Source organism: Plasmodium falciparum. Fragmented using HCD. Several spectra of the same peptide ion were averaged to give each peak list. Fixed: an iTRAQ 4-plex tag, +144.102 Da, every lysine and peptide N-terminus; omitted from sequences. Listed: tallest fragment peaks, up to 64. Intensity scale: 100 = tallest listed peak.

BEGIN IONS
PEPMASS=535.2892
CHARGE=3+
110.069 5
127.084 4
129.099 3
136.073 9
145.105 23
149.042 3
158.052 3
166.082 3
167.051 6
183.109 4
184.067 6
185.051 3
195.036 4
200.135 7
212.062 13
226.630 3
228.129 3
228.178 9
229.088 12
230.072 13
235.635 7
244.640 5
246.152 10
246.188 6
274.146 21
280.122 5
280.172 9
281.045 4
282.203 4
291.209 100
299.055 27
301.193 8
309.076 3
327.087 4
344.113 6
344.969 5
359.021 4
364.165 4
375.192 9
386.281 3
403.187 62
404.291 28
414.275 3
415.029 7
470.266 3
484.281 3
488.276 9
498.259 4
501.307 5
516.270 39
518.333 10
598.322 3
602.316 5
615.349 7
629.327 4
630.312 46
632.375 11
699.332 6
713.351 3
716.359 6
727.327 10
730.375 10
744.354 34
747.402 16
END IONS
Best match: EEINNIDNNIK (confidence 99%)
Modifications: only the fixed ones
Calculated monoisotopic mass: 1602.8457 Da
Bonds covered: 10 of 10
Marked peaks: 291.209 is y1, 404.291 is y2, 518.333 is y3, 632.375 is y4, 747.402 is y5, 274.146 is b1, 403.187 is b2, 516.270 is b3, 630.312 is b4, 744.354 is b5, 386.281 is y2-18, 501.307 is y3-17, 615.349 is y4-17, 730.375 is y5-17, 498.259 is b3-18, 727.327 is b5-17, 246.152 is a1, 375.192 is a2, 488.276 is a3, 602.316 is a4, 716.359 is a5, 200.135 is IN-28 internal, 228.129 is IN internal, 229.088 is NN internal, 230.072 is DN internal, 344.113 is DNN internal, 145.105 is cleaved tag